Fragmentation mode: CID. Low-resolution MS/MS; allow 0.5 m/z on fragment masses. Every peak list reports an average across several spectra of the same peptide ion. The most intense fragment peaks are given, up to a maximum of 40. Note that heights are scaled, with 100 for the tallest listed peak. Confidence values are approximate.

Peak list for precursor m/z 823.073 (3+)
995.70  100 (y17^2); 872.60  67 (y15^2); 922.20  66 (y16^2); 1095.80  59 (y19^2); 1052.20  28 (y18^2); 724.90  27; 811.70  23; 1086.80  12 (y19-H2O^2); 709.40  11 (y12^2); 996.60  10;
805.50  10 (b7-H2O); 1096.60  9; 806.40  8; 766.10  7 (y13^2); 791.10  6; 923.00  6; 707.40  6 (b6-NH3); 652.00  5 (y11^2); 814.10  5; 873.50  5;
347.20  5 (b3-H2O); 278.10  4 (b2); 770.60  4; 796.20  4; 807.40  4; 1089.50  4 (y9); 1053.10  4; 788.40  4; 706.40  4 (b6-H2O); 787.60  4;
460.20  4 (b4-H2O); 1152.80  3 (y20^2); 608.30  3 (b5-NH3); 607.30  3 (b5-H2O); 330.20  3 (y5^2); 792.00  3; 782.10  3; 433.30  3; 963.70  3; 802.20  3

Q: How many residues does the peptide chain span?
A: It contains 21 residues.

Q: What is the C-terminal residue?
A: Arginine, written R.

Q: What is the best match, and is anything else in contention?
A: YNSLFVVNIDNVSSQQM[Oxidation]HTVR, 0.99

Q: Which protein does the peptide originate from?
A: Large ribosomal subunit protein uL10 (rpp0, O74864), residues 22 to 42.